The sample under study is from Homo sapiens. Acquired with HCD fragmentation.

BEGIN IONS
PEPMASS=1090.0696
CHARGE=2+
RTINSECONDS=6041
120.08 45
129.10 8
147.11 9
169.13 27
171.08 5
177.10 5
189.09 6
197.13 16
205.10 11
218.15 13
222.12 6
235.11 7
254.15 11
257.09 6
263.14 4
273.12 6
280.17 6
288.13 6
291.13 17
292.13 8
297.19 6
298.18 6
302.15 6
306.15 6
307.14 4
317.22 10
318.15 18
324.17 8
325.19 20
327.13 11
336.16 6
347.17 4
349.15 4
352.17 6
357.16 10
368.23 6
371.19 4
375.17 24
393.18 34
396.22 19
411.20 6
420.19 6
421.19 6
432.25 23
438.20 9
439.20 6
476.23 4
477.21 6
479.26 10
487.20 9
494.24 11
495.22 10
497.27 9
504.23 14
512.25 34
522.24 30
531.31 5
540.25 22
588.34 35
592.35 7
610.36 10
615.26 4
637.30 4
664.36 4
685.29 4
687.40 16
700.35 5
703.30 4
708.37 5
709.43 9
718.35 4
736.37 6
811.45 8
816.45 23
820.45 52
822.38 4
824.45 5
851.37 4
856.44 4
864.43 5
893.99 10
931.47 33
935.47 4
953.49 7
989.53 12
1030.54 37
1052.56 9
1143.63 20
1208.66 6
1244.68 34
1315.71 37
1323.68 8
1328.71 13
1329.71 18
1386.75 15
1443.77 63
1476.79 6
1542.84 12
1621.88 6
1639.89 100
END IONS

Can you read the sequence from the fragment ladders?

The precursor sits at m/z 1090.0696 with charge 2+, so the neutral mass is 2178.125 Da.

y series, C-terminal residue first, counted from water plus a proton (19.018):
y1 147.11: +128.09 = K
y2 218.15: +71.04 = A
y3 317.22: +99.07 = V
y4 432.25: +115.03 = D
y5 531.31: +99.06 = V
y6 588.34: +57.03 = G
y7 687.40: +99.06 = V
y8 816.45: +129.05 = E
y9 931.47: +115.02 = D
y10 1030.54: +99.07 = V
y11 1143.63: +113.09 = L/I
y12 1244.68: +101.05 = T
y13 1315.71: +71.03 = A
y14 1386.75: +71.04 = A
y15 1443.77: +57.02 = G
y16 1542.84: +99.07 = V
y17 1639.89: +97.05 = P
What remains between the final y ion and the whole peptide (MH+)? 539.24 = a stretch of undetermined residues

We read the b series from the N-terminus, starting from a proton (1.007):
b2 189.09: +188.08 = possibly S + T (order not shown)
b3 336.16: +147.07 = F
b4 393.18: +57.02 = G
b5 540.25: +147.07 = F
b6 637.30: +97.05 = P
b7 736.37: +99.07 = V
b(n) 864.43: +128.06 = possibly Q, or A + G (order not shown)

Reading, N- to C-terminus: (188.08 Da)FGFPVGAATLVDEVGVDVAK (unresolved stretches are given as masses). I and L are not distinguished.

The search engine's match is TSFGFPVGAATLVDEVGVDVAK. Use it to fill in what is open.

188.08 Da is TS, whose residues add up to 188.080.
The whole peptide comes to 2178.121 Da, against 2178.125 measured.

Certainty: confident, 99%
Peak annotations: {"imm F": 120.08, "y1-H2O": 129.10, "y1": 147.11, "internal PV-CO": 169.13, "b2-H2O": 171.08, "internal FG-CO": 177.10, "b2": 189.09, "internal PV": 197.13, "internal FG": 205.10, "y2": 218.15, "internal SF": 235.11, "internal PVG": 254.15, "internal SFG": 292.13, "internal GFP": 302.15, "y3": 317.22, "b3-H2O": 318.15, "internal PVGA": 325.19, "b3": 336.16, "internal FGF": 352.17, "internal VGVD": 371.19, "b4-H2O": 375.17, "b4": 393.18, "internal PVGAA": 396.22, "y4": 432.25, "internal SFGF": 439.20, "internal PVGAAT": 497.27, "a5": 512.25, "b5-H2O": 522.24, "y5": 531.31, "b5": 540.25, "y6": 588.34, "b6": 637.30, "y7": 687.40, "a7": 708.37, "b7-H2O": 718.35, "b7": 736.37, "y17-H2O++": 811.45, "y8": 816.45, "y17++": 820.45, "b9": 864.43, "y18++": 893.99, "y9": 931.47, "y10": 1030.54, "y11": 1143.63, "y12": 1244.68, "y13": 1315.71, "y14": 1386.75, "y15": 1443.77, "y16": 1542.84, "y17-H2O": 1621.88, "y17": 1639.89}